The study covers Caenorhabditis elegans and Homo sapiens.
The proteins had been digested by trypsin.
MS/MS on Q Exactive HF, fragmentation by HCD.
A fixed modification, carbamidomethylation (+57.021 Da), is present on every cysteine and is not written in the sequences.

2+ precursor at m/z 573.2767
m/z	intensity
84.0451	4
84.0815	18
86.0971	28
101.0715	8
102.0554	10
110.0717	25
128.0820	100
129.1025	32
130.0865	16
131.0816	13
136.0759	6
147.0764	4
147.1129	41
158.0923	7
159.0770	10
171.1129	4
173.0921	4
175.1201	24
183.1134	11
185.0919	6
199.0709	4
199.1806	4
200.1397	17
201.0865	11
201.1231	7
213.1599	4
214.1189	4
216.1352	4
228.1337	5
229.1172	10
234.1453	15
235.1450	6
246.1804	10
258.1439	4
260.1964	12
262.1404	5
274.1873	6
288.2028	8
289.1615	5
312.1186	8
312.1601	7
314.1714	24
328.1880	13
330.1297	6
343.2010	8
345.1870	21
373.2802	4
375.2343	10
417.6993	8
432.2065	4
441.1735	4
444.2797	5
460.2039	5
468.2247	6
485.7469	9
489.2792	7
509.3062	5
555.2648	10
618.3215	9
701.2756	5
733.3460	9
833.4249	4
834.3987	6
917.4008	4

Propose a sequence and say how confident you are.
[-17.0265]-QVTTDEGERK (confidence 99%)

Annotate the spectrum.
147.1129,y1
129.1025,y1-H2O
84.0815,imm. K-NH3
130.0865,y1-NH3
183.1134,a2
102.0554,imm. E
733.3460,y6
618.3215,y5
101.0715,imm. Q
417.6993,y7++
312.1601,b3
489.2792,y4
834.3987,y7
468.2247,y8++
84.0451,a1

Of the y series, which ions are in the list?
y1, y4, y5, y6, y7 and y8.

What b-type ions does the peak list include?
b3.

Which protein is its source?
Ras-related protein rab-6.2 (rab-6.2, Q22782, Caenorhabditis elegans), residues 132 to 141.

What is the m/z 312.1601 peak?
m/z 312.1601 = b3; the first 3 residues (QVT), charge 1+.